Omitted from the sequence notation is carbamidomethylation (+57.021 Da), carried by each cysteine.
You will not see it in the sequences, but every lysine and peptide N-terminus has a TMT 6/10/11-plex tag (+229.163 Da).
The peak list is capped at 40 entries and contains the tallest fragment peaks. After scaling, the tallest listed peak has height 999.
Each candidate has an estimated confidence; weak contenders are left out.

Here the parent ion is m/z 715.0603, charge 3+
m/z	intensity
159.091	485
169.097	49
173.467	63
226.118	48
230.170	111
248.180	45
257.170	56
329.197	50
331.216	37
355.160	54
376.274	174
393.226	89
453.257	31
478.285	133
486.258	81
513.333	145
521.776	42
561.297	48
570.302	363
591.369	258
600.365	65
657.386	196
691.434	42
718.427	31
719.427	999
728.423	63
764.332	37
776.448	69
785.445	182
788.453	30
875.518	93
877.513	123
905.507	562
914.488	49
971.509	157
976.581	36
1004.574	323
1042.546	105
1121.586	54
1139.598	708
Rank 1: TFIQWVPAGEGAGSHK - confident, 99%
PTMs: only the fixed ones | Theoretical neutral mass: 2142.1628 Da | Explained intensity: 94% | Species: Chaetomium thermophilum | Observed mass: 2142.159 Da | Order not shown by the fragments: none
Matched peaks: 159.09 = immonium W, 169.10 = internal PA, 226.12 = internal PAG, 230.17 = whole tag, 257.17 = y2²⁺, 329.20 = y4²⁺, 331.22 = b1, 355.16 = internal PAGE, 376.27 = y1, 393.23 = y6²⁺, 478.29 = b2, 486.26 = y8²⁺, 513.33 = y2, 521.78 = y9²⁺, 561.30 = y10-H2O²⁺, 570.30 = y10²⁺, 591.37 = b3, 600.37 = y3, 657.39 = y4, 691.43 = a4, 719.43 = b4, 728.42 = y5, 785.45 = y6, 877.51 = a5, 905.51 = b5, 914.49 = y7, 971.51 = y8, 976.58 = a6, 1004.57 = b6, 1042.55 = y9, 1121.59 = y10-H2O, 1139.60 = y10

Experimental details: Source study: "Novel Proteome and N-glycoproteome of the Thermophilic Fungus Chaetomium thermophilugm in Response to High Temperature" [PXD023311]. The sample comes from Thermochaetoides thermophila. Sample conditions: strain: CGMCC 3.17990; material: mycelium; medium: CCM medium; time: 3 days growth; temperature: 30, 50 and 55 °C mixed in one TMT set; fraction: 17. The peptides result from digestion with trypsin. Acquired on Q Exactive Plus with HCD.